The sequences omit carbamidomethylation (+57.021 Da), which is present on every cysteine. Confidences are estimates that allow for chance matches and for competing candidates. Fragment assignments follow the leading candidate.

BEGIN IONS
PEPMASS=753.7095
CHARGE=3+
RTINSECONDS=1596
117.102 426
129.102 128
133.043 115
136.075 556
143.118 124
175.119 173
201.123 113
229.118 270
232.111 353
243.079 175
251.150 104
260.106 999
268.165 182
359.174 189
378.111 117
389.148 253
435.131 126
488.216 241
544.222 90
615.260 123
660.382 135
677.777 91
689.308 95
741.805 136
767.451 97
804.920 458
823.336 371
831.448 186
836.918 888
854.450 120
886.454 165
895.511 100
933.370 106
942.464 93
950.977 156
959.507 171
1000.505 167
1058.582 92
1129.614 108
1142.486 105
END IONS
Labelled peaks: 133.04: imm. C(cam), 175.12: y1, 201.12: int VE-CO, 229.12: int VE, 232.11: a2, 260.11: b2, 359.17: b3, 389.15: int CVE, 488.22: b4, 544.22: int PSETE, 615.26: int PSETEA, 660.38: y5, 767.45: y7-CH4SO, 804.92: y15-CH4SO²⁺, 831.45: y7, 836.92: y15²⁺, 854.45: y16-CH4SO²⁺, 886.45: y16²⁺, 895.51: y8-CH4SO, 942.46: y17-NH3²⁺, 950.98: y17²⁺, 959.51: y8, 1000.51: y18²⁺, 1058.58: y9, 1129.61: y10
Matches:
  VCVEVPSETEAVQGNPM[Oxidation]KLR | secure
Monoisotopic mass: 2258.1035 Da
Bonds covered: 10 of 19
From protein: Sodium channel regulatory subunit beta-3 (SCN3B, Q9NY72)
Location: 25-44
Organism: Homo sapiens

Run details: In terms of species, the sample is from Homo sapiens. Sample details: material: urine; clinical group: healthy; extract: protein fraction (ultrafiltration retentate, digested); fraction: fraction 6; method: LC-MS/MS, Q Exactive. Fragmentation was carried out by HCD.